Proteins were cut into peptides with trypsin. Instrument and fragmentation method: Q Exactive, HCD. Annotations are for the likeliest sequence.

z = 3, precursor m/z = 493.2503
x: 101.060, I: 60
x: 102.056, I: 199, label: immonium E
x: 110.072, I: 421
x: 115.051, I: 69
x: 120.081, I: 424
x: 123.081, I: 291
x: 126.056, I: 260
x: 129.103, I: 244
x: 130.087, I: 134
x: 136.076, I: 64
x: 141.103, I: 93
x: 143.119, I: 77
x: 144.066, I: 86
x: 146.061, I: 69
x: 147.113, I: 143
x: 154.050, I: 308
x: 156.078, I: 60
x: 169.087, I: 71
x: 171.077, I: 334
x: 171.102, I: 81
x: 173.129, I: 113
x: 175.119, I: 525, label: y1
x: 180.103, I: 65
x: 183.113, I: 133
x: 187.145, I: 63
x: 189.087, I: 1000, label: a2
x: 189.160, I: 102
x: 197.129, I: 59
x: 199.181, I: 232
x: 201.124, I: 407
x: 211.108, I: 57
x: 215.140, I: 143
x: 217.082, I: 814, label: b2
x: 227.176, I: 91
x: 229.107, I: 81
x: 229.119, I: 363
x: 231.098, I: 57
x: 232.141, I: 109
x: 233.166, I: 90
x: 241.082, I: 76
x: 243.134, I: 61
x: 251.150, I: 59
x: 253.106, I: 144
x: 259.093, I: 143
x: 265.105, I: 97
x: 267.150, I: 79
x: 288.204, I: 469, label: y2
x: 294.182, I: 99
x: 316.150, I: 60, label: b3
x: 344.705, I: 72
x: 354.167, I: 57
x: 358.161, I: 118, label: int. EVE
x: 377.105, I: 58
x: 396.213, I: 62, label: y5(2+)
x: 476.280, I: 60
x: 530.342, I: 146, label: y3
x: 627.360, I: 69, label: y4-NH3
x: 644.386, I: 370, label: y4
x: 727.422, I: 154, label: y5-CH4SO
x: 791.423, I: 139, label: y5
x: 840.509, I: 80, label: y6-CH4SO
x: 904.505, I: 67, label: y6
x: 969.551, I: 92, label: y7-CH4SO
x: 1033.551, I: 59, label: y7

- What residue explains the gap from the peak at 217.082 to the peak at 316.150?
  With a residue mass of 99.068, valine (V) matches the gap of 99.068.

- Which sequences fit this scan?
  SEVEELM(+15.99)NK(+114.04)IR
Probability correct: 99%
Alternative assignments: none

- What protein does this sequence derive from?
  Rho GTPase-activating protein 10 (ARHGAP10, A1A4S6), residues 244 to 254.

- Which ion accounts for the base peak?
  The m/z 189.087 peak is a2, meaning the first 2 residues (SE), charge 1+, minus CO.